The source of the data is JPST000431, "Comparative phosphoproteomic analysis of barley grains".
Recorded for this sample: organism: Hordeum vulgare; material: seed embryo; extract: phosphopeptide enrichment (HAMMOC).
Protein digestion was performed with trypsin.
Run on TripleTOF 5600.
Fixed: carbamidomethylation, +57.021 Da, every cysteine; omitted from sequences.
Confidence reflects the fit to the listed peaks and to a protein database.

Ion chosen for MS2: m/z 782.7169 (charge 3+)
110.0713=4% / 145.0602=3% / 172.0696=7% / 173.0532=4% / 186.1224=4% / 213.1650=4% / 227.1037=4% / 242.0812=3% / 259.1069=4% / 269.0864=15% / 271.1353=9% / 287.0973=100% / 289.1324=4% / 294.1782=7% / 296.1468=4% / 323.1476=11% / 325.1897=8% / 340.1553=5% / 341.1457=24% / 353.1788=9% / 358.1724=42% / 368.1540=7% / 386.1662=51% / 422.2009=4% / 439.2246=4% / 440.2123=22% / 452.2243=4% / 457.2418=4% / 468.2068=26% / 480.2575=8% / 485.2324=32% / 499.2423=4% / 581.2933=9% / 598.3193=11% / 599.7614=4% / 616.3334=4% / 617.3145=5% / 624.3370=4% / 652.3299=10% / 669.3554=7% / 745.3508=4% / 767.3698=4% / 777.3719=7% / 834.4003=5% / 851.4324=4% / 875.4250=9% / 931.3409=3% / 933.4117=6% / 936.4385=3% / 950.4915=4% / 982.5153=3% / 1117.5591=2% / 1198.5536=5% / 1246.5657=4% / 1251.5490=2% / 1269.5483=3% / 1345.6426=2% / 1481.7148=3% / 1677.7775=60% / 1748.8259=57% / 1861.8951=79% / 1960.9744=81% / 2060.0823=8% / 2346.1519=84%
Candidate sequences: {"DGNVVLAPSNPRDEHQHWFK": "high"}
Elemental formula: C104H152N32O31
Explained intensity: 67%
Backbone bonds with an ion: 9 of 19
Residues whose order the peaks leave open: D1-G2, P8-Q16, F19-K20
Fragment assignments:
imm H: 110.0713
a2: 145.0602
GN internal: 172.0696
b2: 173.0532
a3: 259.1069
b3-H2O: 269.0864
b3: 287.0973
y2: 294.1782
a4: 358.1724
b4-H2O: 368.1540
b4: 386.1662
b5-NH3: 468.2068
y3: 480.2575
b5: 485.2324
b6-NH3: 581.2933
b6: 598.3193
y4: 617.3145
b7-NH3: 652.3299
b7: 669.3554
y13: 1677.7775
y14: 1748.8259
y15: 1861.8951
y16: 1960.9744